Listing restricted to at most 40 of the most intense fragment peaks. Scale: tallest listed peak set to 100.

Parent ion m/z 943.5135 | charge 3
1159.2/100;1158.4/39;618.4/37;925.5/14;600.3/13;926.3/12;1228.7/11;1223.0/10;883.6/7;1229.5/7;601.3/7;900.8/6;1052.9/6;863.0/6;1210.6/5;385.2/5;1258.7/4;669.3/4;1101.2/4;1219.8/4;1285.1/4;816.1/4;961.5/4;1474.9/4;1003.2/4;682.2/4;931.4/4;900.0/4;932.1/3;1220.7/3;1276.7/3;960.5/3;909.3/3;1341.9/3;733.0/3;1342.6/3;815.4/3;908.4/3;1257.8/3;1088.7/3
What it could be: {"ELAAKPDVDGFLVGGASLKPEFVDIIK": "90%"}
Mods: none; Formula: C131H210N30O39; Cleavages seen: 7 of 26; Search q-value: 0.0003; Protein's organism: Oryza sativa; Stretches of unproven order: E1-A4, P6-D7, D9-L18, P20-D24, I25-K27
Labelled peaks:
1159.2/100 (unknown);1158.4/39 (y_22 2+);618.4/37 (unknown);925.5/14 (unknown);600.3/13 (unknown);926.3/12 (unknown);1228.7/11 (b_24 2+);1223.0/10 (y_23 2+);883.6/7 (unknown);1229.5/7 (unknown);601.3/7 (unknown);900.8/6 (unknown);1052.9/6 (y_20 2+);863.0/6 (unknown);1210.6/5 (unknown);385.2/5 (b_4);1258.7/4 (unknown);669.3/4 (unknown);1101.2/4 (y_21-H2O 2+);1219.8/4 (b_24-H2O 2+);1285.1/4 (unknown);816.1/4 (unknown);961.5/4 (unknown);1474.9/4 (unknown);1003.2/4 (y_19 2+);682.2/4 (unknown);931.4/4 (unknown);900.0/4 (unknown);932.1/3 (unknown);1220.7/3 (unknown);1276.7/3 (unknown);960.5/3 (y_8);909.3/3 (unknown);1341.9/3 (unknown);733.0/3 (unknown);1342.6/3 (unknown);815.4/3 (unknown);908.4/3 (unknown);1257.8/3 (unknown);1088.7/3 (y_9)

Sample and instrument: The analysed material came from Oryza sativa. Recorded for this sample: material: undifferentiated cultured cells; extract: tryptic digest; fraction: IEF fraction 1. Proteolytic enzyme: trypsin. Data acquired on LTQ Orbitrap. Fragment m/z values are accurate only to about 0.5.